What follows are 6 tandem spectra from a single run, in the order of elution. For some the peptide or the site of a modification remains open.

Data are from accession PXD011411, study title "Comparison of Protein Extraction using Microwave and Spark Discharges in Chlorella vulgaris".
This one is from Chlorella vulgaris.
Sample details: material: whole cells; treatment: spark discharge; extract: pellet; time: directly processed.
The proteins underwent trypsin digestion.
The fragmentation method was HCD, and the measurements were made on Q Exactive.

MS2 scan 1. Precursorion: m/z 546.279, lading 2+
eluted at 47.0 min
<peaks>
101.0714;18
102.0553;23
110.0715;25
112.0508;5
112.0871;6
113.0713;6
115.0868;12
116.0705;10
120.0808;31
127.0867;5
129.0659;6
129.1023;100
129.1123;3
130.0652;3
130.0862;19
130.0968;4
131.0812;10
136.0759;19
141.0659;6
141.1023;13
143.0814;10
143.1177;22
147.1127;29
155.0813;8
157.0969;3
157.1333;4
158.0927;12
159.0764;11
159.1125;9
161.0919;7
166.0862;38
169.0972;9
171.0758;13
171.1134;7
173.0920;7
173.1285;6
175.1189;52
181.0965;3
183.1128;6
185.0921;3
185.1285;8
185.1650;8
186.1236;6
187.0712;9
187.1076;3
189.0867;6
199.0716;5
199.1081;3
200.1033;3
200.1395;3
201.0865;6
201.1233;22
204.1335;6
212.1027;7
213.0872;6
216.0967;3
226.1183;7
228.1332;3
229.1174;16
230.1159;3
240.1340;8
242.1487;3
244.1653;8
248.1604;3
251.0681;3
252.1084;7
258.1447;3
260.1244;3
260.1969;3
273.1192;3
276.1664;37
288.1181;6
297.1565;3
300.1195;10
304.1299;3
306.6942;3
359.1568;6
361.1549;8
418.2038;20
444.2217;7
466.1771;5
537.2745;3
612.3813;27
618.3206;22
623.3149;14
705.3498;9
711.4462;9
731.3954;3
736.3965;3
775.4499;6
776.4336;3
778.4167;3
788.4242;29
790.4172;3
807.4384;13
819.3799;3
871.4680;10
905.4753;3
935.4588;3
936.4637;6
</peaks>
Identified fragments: 112.0871 [R-NH3 immonium] | 129.1023 [a1] | 129.1123 [R immonium] | 157.0969 [b1] | 158.0927 [y1-NH3] | 175.1189 [y1] | 228.1332 [internal-AGV] | 240.1340 [b2-CH4SO] | 242.1487 [internal-GIA] | 276.1664 [y2] | 297.1565 [b3-CH4SO] | 304.1299 [b2] | 361.1549 [b3] | 537.2745 [prec-H2O^2] | 618.3206 [y6] | 788.4242 [y8] | 871.4680 [y9-CH4SO] | 935.4588 [y9]
Peptide candidates:
1) [Carbamidomethyl]-VM[Oxidation]GIAGVDTR (prob. 0.90)
PTMs: carbamidomethylation on the N-terminus and oxidation on M2
Calculated mass: 1090.5441 Da
Cleavages seen: 6 of 9
Order not fixed by the main ion series: A5-D8

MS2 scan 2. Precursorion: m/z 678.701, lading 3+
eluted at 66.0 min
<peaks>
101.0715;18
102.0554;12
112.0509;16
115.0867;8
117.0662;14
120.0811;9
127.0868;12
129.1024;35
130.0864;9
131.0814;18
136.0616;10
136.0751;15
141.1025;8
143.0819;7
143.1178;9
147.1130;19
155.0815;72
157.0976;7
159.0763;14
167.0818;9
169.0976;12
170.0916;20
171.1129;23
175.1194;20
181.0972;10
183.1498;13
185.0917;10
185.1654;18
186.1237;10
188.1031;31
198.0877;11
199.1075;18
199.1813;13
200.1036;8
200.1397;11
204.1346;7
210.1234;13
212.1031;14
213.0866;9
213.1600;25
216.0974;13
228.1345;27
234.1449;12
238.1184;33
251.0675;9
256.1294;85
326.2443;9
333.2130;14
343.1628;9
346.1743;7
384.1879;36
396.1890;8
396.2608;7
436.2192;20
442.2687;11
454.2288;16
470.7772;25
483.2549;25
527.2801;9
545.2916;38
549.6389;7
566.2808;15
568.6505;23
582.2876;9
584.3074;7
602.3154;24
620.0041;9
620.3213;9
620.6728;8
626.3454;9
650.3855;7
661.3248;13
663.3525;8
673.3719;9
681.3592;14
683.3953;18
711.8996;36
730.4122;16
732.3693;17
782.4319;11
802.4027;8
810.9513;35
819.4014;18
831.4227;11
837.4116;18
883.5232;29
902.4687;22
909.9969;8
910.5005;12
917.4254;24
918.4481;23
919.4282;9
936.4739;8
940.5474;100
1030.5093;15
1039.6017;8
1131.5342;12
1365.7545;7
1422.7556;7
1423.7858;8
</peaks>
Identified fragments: 101.0715 [Q immonium] | 129.1024 [y1-H2O] | 130.0864 [y1-NH3] | 131.0814 [a2] | 147.1130 [y1] | 159.0763 [b2] | 228.1345 [a3] | 234.1449 [y2] | 238.1184 [b3-H2O] | 256.1294 [b3] | 333.2130 [y3] | 384.1879 [internal-PSAQ] | 396.1890 [b5-H2O] | 396.2608 [internal-PIK[Carbamidomethyl]] | 454.2288 [internal-PGTPT] | 470.7772 [y8^2] | 483.2549 [internal-PSAQV] | 527.2801 [y5-H2O] | 545.2916 [y5] | 582.2876 [internal-PTPSAQ] | 711.8996 [y13^2] | 730.4122 [y6] | 810.9513 [y15^2] | 940.5474 [y8]
Peptide candidates:
1) SAPGTPTPSAQVPIK[Carbamidomethyl]PDVSK (prob. 0.50)
2) SAPGTPTPSAQVPIKPD[Carbamidomethyl]VSK (prob. 0.20)
3) anything else (prob. 0.30)
Same sequence; the site is what is uncertain.

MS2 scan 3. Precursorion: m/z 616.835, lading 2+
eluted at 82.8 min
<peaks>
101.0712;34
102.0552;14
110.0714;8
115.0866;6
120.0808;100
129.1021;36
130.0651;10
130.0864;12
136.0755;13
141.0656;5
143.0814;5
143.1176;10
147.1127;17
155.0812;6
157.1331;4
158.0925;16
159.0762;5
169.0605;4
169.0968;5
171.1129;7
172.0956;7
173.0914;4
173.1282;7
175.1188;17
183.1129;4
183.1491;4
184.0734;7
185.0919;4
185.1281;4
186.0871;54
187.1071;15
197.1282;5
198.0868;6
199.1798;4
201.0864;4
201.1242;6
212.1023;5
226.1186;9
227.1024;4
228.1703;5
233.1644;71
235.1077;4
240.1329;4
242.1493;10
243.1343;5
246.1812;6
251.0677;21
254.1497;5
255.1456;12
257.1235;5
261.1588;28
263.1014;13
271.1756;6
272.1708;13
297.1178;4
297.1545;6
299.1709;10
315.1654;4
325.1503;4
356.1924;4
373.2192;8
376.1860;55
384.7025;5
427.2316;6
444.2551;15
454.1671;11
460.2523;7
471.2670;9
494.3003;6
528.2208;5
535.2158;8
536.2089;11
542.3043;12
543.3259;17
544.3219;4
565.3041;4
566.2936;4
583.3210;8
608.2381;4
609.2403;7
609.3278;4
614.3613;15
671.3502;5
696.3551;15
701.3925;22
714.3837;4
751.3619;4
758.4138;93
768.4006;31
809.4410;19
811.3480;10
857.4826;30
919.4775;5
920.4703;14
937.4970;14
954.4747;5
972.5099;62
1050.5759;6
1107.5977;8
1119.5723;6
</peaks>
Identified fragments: 120.0808 [F immonium] | 141.0656 [internal-SA-H2O] | 143.1176 [internal-AV-CO] | 155.0812 [internal-AT-H2O] | 158.0925 [y1-NH3] | 159.0762 [internal-SA] | 171.1129 [internal-AV] | 173.0914 [internal-AT] | 175.1188 [y1] | 233.1644 [a2] | 235.1077 [internal-FD-CO] | 242.1493 [internal-AVA] | 255.1456 [y2-NH3] | 261.1588 [b2] | 263.1014 [internal-FD] | 272.1708 [y2] | 299.1709 [y6-NH3^2] | 315.1654 [internal-VGSA] | 356.1924 [y3-NH3] | 373.2192 [y3] | 376.1860 [b3] | 427.2316 [y4-NH3] | 444.2551 [y4] | 543.3259 [y5] | 614.3613 [y6] | 701.3925 [y7] | 758.4138 [y8] | 857.4826 [y9] | 972.5099 [y10] | 1119.5723 [y11]
Peptide candidates:
1) LFDVGSAVATPR (prob. 0.99)
PTMs: none
Calculated mass: 1231.6561 Da
Cleavages seen: 11 of 11
Order not fixed by the main ion series: none

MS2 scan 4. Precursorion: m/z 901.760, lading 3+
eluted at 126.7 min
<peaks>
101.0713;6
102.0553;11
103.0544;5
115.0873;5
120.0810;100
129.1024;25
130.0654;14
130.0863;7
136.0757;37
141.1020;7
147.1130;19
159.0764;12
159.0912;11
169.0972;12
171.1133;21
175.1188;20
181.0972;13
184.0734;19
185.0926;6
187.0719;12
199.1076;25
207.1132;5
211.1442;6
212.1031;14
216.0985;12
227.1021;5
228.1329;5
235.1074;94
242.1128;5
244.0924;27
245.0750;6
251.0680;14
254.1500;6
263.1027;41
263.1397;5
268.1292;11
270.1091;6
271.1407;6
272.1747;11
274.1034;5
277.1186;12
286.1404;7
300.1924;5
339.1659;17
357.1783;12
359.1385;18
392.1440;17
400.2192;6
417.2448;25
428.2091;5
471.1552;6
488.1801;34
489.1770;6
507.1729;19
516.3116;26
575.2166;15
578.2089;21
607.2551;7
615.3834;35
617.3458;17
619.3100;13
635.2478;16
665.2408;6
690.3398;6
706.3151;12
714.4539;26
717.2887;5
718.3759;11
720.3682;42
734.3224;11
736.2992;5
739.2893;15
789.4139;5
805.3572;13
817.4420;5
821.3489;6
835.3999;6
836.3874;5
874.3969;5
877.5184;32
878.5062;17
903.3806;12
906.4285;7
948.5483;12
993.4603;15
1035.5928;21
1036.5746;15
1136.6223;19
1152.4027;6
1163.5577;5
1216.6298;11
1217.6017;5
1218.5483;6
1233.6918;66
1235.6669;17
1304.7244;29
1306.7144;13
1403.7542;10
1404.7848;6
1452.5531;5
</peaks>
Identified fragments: 102.0553 [E immonium] | 120.0810 [F immonium] | 129.1024 [y1-H2O] | 130.0863 [y1-NH3] | 136.0757 [Y immonium] | 141.1020 [internal-AP-CO] | 147.1130 [y1] | 159.0764 [internal-AS] | 169.0972 [internal-AP] | 171.1133 [internal-VA] | 181.0972 [internal-PT-H2O] | 185.0926 [internal-SP] | 187.0719 [internal-DA] | 199.1076 [internal-PT] | 212.1031 [internal-PN] | 235.1074 [a2] | 245.0750 [internal-ED] | 263.1027 [b2] | 263.1397 [internal-YV] | 268.1292 [internal-PTS-H2O] | 271.1407 [internal-VNG] | 274.1034 [internal-DAS] | 277.1186 [internal-FE] | 286.1404 [internal-PTS] | 357.1783 [internal-APTS] | 359.1385 [internal-PNM[Oxidation]] | 392.1440 [b3] | 400.2192 [y4-NH3] | 417.2448 [y4] | 488.1801 [internal-PNM[Oxidation]E] | 507.1729 [b4] | 516.3116 [y5] | 578.2089 [b5] | 615.3834 [y6] | 617.3458 [y12^2] | 619.3100 [internal-PTSAYV] | 635.2478 [internal-PNM[Oxidation]EF] | 665.2408 [b6] | 714.4539 [y7] | 734.3224 [internal-PNM[Oxidation]EFV] | 877.5184 [y8] | 948.5483 [y9] | 1035.5928 [y10] | 1136.6223 [y11] | 1152.4027 [b10] | 1233.6918 [y12] | 1304.7244 [y13] | 1452.5531 [b13-NH3]
Peptide candidates:
1) DFEDASPNM[Oxidation]EFVAPTSAYVVVNGVK picked at isotope +1 (prob. 0.95)
PTMs: oxidation on M9
Calculated mass: 2701.2581 Da
Cleavages seen: 17 of 24
Order not fixed by the main ion series: D1-F2, P7-E10, F11-V12, N22-V24

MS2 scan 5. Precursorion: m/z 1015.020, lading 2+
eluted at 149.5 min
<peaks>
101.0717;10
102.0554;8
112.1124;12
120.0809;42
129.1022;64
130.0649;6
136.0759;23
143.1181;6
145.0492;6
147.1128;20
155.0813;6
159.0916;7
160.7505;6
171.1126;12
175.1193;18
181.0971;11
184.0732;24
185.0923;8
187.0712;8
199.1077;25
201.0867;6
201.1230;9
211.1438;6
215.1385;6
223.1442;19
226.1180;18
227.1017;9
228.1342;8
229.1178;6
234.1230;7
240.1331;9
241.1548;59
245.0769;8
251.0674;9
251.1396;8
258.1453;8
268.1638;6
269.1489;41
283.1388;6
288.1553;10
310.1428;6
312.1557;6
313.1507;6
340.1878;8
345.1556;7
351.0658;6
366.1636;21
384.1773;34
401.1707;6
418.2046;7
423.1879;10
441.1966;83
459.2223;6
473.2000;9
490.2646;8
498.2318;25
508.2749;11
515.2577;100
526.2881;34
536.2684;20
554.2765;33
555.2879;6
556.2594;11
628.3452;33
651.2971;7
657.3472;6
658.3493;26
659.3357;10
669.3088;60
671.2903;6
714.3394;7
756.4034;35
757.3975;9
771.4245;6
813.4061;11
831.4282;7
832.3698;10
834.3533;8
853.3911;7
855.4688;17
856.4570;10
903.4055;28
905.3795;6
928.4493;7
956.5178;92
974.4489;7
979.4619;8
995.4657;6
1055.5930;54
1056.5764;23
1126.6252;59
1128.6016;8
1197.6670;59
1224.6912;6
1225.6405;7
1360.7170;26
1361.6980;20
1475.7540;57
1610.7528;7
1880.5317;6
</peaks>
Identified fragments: 101.0717 [Q immonium] | 102.0554 [E immonium] | 136.0759 [Y immonium] | 143.1181 [internal-GI-CO] | 155.0813 [internal-PG] | 171.1126 [internal-GI] | 175.1193 [y1] | 187.0712 [internal-GE] | 201.1230 [internal-VT] | 211.1438 [internal-LP] | 228.1342 [internal-VQ] | 229.1178 [internal-LD] | 241.1548 [a2] | 251.1396 [b2-H2O] | 268.1638 [internal-LPG] | 269.1489 [b2] | 366.1636 [b3-H2O] | 384.1773 [b3] | 401.1707 [y4-NH3] | 418.2046 [y4] | 423.1879 [b4-H2O] | 441.1966 [b4] | 498.2318 [y5-NH3] | 515.2577 [y5] | 526.2881 [a5] | 536.2684 [b5-H2O] | 554.2765 [b5] | 628.3452 [y6] | 651.2971 [b6-H2O] | 669.3088 [b6] | 756.4034 [y7] | 832.3698 [b7] | 855.4688 [y8] | 903.4055 [b8] | 956.5178 [y9] | 974.4489 [b9] | 1055.5930 [y10] | 1126.6252 [y11] | 1197.6670 [y12] | 1360.7170 [y13] | 1475.7540 [y14]
Peptide candidates:
1) [Delta:H(2)C(2)]-ELDGIDYAAVTVQLPGGER (prob. 0.85)
2) anything else (prob. 0.15)
PTMs: an acetaldehyde adduct on the N-terminus
Calculated mass: 2028.0164 Da
Cleavages seen: 15 of 18
Order not fixed by the main ion series: E1-L2, G16-E18

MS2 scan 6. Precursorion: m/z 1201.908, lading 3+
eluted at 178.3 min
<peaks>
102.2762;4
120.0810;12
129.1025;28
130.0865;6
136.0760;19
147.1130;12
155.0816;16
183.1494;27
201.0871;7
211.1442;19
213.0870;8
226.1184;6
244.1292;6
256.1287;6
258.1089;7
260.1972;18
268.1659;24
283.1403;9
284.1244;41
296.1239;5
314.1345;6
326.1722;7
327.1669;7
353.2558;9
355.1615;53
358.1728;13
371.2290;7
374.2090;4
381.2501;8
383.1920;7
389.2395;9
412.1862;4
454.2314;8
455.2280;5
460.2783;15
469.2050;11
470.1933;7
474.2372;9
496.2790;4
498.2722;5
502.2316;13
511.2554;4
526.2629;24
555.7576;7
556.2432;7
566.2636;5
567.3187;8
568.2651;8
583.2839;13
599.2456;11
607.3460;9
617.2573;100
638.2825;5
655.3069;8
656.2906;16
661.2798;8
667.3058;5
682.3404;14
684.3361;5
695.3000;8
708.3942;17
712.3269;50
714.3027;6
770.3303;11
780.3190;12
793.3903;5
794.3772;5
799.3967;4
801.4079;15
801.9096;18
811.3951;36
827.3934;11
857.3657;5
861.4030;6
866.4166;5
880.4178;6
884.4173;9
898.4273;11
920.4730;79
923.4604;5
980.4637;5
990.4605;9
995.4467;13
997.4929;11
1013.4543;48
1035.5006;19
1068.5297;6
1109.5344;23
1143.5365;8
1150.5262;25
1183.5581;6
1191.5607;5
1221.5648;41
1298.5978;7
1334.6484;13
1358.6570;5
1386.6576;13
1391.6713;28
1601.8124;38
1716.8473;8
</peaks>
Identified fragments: 120.0810 [F immonium] | 129.1025 [a1] | 130.0865 [y1-NH3] | 136.0760 [Y immonium] | 147.1130 [y1] | 155.0816 [internal-GP] | 183.1494 [internal-PL-CO] | 201.0871 [internal-EA] | 211.1442 [internal-PL] | 213.0870 [internal-DP] | 226.1184 [b2-H2O] | 244.1292 [b2] | 258.1089 [internal-AGE] | 260.1972 [y2] | 268.1659 [internal-PLG] | 283.1403 [b3-H2O] | 284.1244 [internal-PGE] | 296.1239 [internal-PDT-H2O] | 314.1345 [internal-PDT] | 326.1722 [internal-DPL] | 355.1615 [internal-PAGE] | 358.1728 [b4] | 371.2290 [y3-H2O] | 374.2090 [internal-PLY] | 381.2501 [internal-PLGL] | 383.1920 [internal-DPLG] | 389.2395 [y3] | 454.2314 [internal-PAGEV] | 455.2280 [b5] | 460.2783 [y4] | 502.2316 [internal-PGEAF] | 526.2629 [b6] | 567.3187 [internal-PLGLAD] | 583.2839 [b7] | 607.3460 [y5] | 617.2573 [internal-PGEAFD] | 661.2798 [internal-PDTFAE] | 684.3361 [a8] | 708.3942 [y6] | 712.3269 [b8] | 793.3903 [b9-H2O] | 801.4079 [y15^2] | 801.9096 [y15^2+i] | 811.3951 [b9] | 880.4178 [b10-H2O] | 898.4273 [b10] | 920.4730 [y8] | 995.4467 [b11-H2O] | 1013.4543 [b11] | 1035.5006 [y9] | 1109.5344 [y21^2] | 1150.5262 [y10] | 1221.5648 [y11] | 1334.6484 [y12] | 1358.6570 [a14] | 1386.6576 [b14] | 1391.6713 [y13] | 1601.8124 [y15] | 1716.8473 [y16]
Peptide candidates:
1) [Carbamidomethyl]-VSGGPAGEVSDPLYPGEAFDPLGLADDPDTFAELK (prob. 0.70)
2) anything else (prob. 0.30)